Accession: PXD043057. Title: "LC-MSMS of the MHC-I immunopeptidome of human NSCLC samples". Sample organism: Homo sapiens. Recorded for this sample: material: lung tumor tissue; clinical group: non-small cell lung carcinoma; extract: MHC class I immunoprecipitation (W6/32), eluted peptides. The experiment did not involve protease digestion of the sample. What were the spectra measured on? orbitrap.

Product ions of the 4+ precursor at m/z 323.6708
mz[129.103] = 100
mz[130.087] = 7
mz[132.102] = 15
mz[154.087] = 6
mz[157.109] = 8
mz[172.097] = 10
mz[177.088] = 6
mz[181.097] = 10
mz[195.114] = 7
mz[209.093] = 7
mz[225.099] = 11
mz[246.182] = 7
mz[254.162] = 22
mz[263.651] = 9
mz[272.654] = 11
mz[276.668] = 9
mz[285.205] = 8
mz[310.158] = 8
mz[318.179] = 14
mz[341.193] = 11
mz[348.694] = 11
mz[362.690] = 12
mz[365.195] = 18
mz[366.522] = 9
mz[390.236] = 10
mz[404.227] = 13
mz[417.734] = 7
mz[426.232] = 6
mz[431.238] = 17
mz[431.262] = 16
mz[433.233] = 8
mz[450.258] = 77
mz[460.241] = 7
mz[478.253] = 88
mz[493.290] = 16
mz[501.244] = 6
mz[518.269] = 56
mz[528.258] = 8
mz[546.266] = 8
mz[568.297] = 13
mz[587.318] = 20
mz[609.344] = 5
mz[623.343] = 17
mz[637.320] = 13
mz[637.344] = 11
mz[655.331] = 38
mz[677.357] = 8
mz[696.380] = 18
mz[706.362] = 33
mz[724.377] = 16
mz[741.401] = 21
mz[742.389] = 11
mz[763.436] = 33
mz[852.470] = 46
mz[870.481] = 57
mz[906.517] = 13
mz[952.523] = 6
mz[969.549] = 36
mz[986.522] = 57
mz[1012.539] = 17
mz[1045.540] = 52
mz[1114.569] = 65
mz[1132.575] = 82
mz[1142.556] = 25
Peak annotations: 132.10 -> y1 +L, 677.36 -> y6, 254.16 -> b2 +RP, 341.19 -> b3 +S, 478.25 -> b4 +H, 460.24 -> b4-H2O, 1142.56 -> b10-H2O, 450.26 -> a4
Best candidate: RPSHHSQRSSL
Estimated confidence: 99%
Runners-up: none close
PTMs: none
Formula: C52H86N22O17
Error: -0.0 ppm
Bonds covered: 5 of 10
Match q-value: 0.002
Source protein: FK506-binding protein 15 (FKBP15, Q5T1M5)
Position in protein: 1153-1163
Protein's organism: Homo sapiens
Observed mass: 1290.654 Da
Order not shown by the fragments: R1-P2, S6-S10